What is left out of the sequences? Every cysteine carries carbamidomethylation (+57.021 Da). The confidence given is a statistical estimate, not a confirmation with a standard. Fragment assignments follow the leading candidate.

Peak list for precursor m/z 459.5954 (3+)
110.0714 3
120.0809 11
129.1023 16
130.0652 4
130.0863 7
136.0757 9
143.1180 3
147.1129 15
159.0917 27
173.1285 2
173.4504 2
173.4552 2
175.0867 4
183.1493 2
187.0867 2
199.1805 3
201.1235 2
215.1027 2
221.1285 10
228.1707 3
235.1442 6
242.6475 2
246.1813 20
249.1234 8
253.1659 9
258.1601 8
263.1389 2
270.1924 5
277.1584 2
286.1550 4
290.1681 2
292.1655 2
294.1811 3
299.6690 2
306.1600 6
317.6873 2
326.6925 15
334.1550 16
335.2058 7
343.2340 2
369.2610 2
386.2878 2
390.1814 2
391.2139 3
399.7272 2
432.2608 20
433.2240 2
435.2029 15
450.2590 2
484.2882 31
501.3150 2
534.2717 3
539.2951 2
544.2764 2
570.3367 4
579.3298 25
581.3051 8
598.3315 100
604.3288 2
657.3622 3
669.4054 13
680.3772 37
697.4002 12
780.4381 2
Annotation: {"y1 +K": 147.1129, "y2 +V": 246.1813, "y3 +W": 432.2608, "y4 +F": 579.3298, "y4++": 290.1681, "y5 +T": 680.3772, "b2 +LR": 270.1924, "b3 +V": 369.2610, "b4 +D": 484.2882, "b4++": 242.6475, "b5 +N": 598.3315, "b5++": 299.6690, "b6 +V": 697.4002, "b7++ +T": 399.7272, "y1-H2O": 129.1023, "y1-NH3": 130.0863, "y2-H2O": 228.1707, "b2-NH3": 253.1659, "b5-NH3": 581.3051, "b7-H2O": 780.4381, "b7-NH3++": 391.2139, "a5": 570.3367, "a6": 669.4054, "int. VT-CO": 173.1285, "int. VT": 201.1235, "int. VD": 215.1027, "int. TF-CO": 221.1285, "int. TF": 249.1234, "int. WV-CO": 258.1601, "int. WV": 286.1550, "int. FW-CO": 306.1600, "int. FW": 334.1550, "int. FWV": 433.2240, "int. TFW": 435.2029, "int. VTFW": 534.2717, "imm F": 120.0809, "imm W": 159.0917}
Interpretation: LRVDNVTFWVK
Estimated probability: 99%
Mods: none; Monoisotopic mass: 1375.7612 Da; Mass error: +2.3 ppm; Cleavages seen: 9 of 10; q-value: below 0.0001; Protein: FeS oxidoreductase (SMUL_2100, A0AA86AM59); Position in protein: 754-764; Organism: Sulfurospirillum multivorans

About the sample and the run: The study's record names Sulfurospirillum multivorans and Sulfurospirillum cavolei NBRC 109482. The sample: material: cells; extract: crude extract, short SDS gel cleanup. Enzyme: trypsin. Recorded with HCD fragmentation (instrument: Orbitrap Fusion).